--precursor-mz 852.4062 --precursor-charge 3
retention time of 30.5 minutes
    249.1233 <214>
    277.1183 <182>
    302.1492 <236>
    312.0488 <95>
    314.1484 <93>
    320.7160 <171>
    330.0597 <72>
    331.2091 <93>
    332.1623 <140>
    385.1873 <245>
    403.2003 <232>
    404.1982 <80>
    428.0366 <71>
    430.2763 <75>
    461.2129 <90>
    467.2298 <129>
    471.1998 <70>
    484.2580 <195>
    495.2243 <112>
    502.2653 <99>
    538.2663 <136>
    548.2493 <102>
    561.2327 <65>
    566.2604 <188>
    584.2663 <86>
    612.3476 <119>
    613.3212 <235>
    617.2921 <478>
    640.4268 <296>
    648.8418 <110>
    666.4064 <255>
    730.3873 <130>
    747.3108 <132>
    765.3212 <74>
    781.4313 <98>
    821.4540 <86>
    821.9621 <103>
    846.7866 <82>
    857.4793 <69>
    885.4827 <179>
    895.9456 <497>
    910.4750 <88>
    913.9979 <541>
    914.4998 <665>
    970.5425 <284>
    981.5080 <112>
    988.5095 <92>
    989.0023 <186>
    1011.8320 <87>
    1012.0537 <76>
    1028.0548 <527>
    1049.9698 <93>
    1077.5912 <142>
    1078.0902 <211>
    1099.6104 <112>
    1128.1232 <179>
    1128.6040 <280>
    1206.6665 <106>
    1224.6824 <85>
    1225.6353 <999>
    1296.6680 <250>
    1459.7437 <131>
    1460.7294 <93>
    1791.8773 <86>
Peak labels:
- 331.2091: y3 +GVR
- 430.2763: y4 +V
- 666.4064: y6 +HV
- 781.4313: y7 +D
- 910.4750: y8 +E
- 981.5080: y9 +A
- 1225.6353: y11 +PF
- 613.3212: y11^2
- 1296.6680: y12 +A
- 648.8418: y12^2
- 1459.7437: y13 +Y
- 895.9456: y16^2 +PSF
- 277.1183: b2 +FE
- 765.3212: b7
- 561.2327: b6-H2O
- 747.3108: b7-H2O
- 249.1233: a2
- 314.1484: int(PSF-H2O)
- 332.1623: int(PSF)
- 495.2243: int(PSFY)
- 566.2604: int(PSFYA)
Peptide call: FESGTGWPSFYAPFAEDHVVGVR - 99%
Molecular formula: C120H163N29O34
Precursor error: +2.0 ppm
Cleavages seen: 11 of 22
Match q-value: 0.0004

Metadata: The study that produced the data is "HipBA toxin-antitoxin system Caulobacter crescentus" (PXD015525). Taxon: Caulobacter vibrioides NA1000. Conditions of this sample: strain: NA1000; material: cells; genotype: wild type; time: exponential phase; medium: PYE; extract: SCX fraction, IMAC phosphopeptide enrichment. Peptides were produced with trypsin as the protease. Spectra were recorded on Q Exactive using HCD fragmentation.